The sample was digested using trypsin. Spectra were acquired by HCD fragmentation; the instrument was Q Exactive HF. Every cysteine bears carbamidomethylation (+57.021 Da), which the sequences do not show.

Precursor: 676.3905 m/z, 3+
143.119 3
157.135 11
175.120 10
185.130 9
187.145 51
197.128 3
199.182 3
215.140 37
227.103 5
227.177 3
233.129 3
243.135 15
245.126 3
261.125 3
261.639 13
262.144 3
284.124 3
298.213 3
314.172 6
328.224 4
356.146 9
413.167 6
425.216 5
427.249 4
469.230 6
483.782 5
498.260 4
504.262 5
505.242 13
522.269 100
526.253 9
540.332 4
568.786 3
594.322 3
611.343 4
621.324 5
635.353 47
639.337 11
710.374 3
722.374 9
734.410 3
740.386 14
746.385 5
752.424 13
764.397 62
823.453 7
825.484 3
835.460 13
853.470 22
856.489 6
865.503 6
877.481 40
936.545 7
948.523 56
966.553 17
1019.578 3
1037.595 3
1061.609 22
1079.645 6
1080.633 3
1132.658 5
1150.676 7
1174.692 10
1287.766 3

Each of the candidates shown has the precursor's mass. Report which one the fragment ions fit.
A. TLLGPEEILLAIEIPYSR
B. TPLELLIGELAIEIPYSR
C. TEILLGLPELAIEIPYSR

Select A (TLLGPEEILLAIEIPYSR).

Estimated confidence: confident
Matched peaks:
175.120,y1
425.216,y3
522.269,y4
261.639,y4²⁺
635.353,y5
764.397,y6
877.481,y7
948.523,y8
1061.609,y9
1174.692,y10
1287.766,y11
215.140,b2
328.224,b3
611.343,b6
740.386,b7
853.470,b8
966.553,b9
1079.645,b10
1150.676,b11
245.126,y2-NH3
504.262,y4-H2O
505.242,y4-NH3
746.385,y6-H2O
197.128,b2-H2O
722.374,b7-H2O
835.460,b8-H2O
1132.658,b11-H2O
187.145,a2
157.135,int(LA-CO)
185.130,int(LA)
199.182,int(LL-CO)
227.103,int(PE)
227.177,int(LL)
233.129,int(PY-CO)
243.135,int(EI)
261.125,int(PY)
284.124,int(GPE)
298.213,int(LLA)
314.172,int(AIE)
356.146,int(PEE)
413.167,int(GPEE)
469.230,int(PEEI)